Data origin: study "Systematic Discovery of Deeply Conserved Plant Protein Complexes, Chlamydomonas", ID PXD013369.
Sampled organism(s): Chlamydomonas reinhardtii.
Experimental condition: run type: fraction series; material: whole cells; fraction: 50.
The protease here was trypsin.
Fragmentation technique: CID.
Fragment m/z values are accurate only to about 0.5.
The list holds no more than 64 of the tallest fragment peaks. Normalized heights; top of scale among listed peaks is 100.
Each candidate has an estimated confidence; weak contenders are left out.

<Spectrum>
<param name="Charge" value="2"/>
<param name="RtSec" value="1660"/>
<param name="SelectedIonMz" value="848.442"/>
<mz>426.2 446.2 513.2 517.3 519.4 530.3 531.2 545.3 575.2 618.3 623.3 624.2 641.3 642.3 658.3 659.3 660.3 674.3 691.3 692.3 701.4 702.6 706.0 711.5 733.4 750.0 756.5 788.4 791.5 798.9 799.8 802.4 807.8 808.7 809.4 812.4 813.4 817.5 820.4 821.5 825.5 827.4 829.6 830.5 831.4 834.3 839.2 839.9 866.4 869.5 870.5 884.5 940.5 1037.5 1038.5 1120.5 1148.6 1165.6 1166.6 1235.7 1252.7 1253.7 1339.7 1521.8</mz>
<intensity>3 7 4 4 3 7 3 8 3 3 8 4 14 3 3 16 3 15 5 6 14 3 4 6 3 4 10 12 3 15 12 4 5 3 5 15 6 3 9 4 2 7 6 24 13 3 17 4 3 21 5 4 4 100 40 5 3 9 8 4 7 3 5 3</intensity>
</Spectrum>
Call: ALTASSQPAGPGGAGGGLAR
Reliability: high
Could also be: none in contention
Mods: none
Backbone bonds with an ion: 10 of 19
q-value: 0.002
Annotation:
ion	m/z
y6	530.3
y8	658.3
y10	812.4
y11	869.5
y12	940.5
y13	1037.5
y13(2+)	519.4
y14	1165.6
y16	1339.7
y17(2+)	706.0
b6	531.2
b7	659.3
b9	827.4
b10	884.5
b14	1166.6
b19	1521.8
y15-NH3	1235.7
b5-H2O	426.2
b9-H2O	809.4
b10-H2O	866.4
b7-H2O or y8-NH3	641.3
b8 or y18(2+)	756.5
parent-H2O(2+)	839.2
b7+i	660.3
y10+i	813.4
y11+i	870.5